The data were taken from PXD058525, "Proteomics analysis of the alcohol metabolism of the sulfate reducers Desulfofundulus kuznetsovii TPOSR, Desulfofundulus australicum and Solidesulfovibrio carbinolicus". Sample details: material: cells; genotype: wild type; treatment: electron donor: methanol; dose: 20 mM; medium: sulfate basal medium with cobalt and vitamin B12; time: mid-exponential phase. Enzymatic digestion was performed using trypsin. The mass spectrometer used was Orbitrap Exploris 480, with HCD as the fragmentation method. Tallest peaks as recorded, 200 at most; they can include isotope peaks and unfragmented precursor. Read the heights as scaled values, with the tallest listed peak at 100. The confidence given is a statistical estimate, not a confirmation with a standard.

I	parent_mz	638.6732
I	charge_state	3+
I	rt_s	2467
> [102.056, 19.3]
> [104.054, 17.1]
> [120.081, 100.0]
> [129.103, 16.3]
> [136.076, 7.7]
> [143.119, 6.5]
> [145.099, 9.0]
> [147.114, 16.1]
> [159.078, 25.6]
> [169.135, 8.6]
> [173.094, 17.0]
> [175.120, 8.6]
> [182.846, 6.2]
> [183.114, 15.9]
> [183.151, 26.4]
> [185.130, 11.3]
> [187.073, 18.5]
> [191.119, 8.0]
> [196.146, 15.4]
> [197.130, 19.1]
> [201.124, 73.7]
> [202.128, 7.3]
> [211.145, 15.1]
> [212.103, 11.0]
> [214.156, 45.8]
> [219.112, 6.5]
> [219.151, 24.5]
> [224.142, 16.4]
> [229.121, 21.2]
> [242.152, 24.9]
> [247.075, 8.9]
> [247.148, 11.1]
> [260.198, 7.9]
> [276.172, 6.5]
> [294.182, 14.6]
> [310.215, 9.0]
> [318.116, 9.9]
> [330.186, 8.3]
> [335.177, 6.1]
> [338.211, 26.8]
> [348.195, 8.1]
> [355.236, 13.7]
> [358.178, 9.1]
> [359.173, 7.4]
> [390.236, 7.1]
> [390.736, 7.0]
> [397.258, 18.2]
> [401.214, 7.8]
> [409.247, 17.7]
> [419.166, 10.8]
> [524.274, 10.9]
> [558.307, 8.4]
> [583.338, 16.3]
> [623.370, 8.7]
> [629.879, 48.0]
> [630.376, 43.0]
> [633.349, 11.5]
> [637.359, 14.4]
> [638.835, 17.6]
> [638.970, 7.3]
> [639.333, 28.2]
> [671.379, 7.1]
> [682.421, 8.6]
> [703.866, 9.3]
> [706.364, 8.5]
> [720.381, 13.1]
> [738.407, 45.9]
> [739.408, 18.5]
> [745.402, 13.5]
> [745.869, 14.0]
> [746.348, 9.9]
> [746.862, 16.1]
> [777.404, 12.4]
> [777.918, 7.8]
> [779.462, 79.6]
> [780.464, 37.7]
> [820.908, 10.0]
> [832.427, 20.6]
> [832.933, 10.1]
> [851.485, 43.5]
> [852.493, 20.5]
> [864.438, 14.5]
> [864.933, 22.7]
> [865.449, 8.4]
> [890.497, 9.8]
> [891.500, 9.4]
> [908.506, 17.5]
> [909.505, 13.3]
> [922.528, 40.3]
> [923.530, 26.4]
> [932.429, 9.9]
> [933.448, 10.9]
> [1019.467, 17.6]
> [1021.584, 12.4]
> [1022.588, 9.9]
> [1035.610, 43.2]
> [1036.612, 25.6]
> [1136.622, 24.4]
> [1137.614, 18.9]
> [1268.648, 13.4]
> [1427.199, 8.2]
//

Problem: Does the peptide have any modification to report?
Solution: None.

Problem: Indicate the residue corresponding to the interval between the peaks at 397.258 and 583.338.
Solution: The residue matching the gap of 186.080 is tryptophan (W), residue mass 186.079.

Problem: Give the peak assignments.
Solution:
* 147.114 = y1+
* 260.198 = y2+
* 397.258 = y3+
* 583.338 = y4+
* 682.421 = y5+
* 779.462 = y6+
* 390.236 = y6++
* 908.506 = y7+
* 1021.584 = y8+
* 1136.622 = y9+
* 720.381 = y12++
* 229.121 = b2+
* 129.103 = y1-H2O+
* 890.497 = y7-H2O+
* 358.178 = b3-H2O+
* 558.307 = b5-H2O+
* 102.056 = a1+
* 201.124 = a2+
* 348.195 = a3+
* 318.116 = internal AMD
* 419.166 = internal TAMD
* 104.054 = M immonium
* 120.081 = F immonium
* 202.128 = a2+ isotope
* 390.736 = y6++ isotope
* 780.464 = y6+ isotope
* 891.500 = y7-H2O+ isotope
* 909.505 = y7+ isotope
* 1022.588 = y8+ isotope

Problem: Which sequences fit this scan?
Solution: EVFVTAMDIEPVWHLK (high)
Likely also present: QLLALTLTEFK/2 at m/z 638.89, with b2+ 242.152, y2+ 294.182, b3+ 355.236, y4+ 524.274, y5+ 637.359, y6+ 738.407, y8+ 922.528, y9+ 1035.610